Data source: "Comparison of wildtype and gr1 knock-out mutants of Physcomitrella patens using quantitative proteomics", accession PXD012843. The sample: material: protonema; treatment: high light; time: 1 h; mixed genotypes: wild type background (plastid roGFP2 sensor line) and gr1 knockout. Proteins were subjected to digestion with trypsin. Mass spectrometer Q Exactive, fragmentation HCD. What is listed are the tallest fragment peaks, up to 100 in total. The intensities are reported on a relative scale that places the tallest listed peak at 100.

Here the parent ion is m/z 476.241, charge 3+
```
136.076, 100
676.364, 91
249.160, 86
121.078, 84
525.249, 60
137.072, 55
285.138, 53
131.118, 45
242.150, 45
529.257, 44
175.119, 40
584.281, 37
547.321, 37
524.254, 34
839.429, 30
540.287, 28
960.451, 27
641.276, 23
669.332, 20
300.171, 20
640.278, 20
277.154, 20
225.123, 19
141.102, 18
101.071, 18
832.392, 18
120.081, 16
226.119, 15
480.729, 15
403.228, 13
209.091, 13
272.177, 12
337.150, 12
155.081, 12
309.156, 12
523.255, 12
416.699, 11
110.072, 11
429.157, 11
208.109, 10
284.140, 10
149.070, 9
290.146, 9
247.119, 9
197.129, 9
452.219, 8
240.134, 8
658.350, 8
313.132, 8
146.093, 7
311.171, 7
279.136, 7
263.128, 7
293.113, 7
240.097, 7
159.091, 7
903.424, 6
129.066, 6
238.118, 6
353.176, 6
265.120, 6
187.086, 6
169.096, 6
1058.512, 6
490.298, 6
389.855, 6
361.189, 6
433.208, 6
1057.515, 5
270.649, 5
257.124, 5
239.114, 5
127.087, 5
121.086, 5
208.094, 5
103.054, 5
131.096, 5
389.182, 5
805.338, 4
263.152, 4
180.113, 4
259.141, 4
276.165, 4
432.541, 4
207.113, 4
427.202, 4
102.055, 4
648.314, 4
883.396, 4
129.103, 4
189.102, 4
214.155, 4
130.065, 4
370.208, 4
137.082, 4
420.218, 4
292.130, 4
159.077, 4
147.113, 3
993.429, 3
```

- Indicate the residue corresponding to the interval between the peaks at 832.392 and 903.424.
  The peaks are 71.032 apart, matching alanine (A) with residue mass 71.037.

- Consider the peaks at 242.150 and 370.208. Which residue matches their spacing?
  Spacing 128.058 -> glutamine (Q), residue mass 128.059.

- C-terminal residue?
  R, that is, arginine.

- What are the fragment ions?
  y1 = 175.119 | y2 = 290.146 | y3 = 403.228 | y4 = 540.287 | y4++ = 270.649 | y5 = 669.332 | y6 = 832.392 | y6++ = 416.699 | y7 = 903.424 | y7++ = 452.219 | y8 = 960.451 | y8++ = 480.729 | y9++ = 529.257 | y9+++ = 353.176 | b2 = 242.150 | b3 = 370.208 | y10-H2O++ = 584.281 | y11-H2O++ = 648.314 | b2-NH3 = 225.123 | a2 = 214.155 | internal PGA = 226.119 | internal GAY = 292.130 | internal PGAY = 389.182 | Imm-Q = 101.071 | Imm-E = 102.055 | Imm-H = 110.072 | Imm-Y = 136.076

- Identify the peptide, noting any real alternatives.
  LQQPGAYEHLDR 99%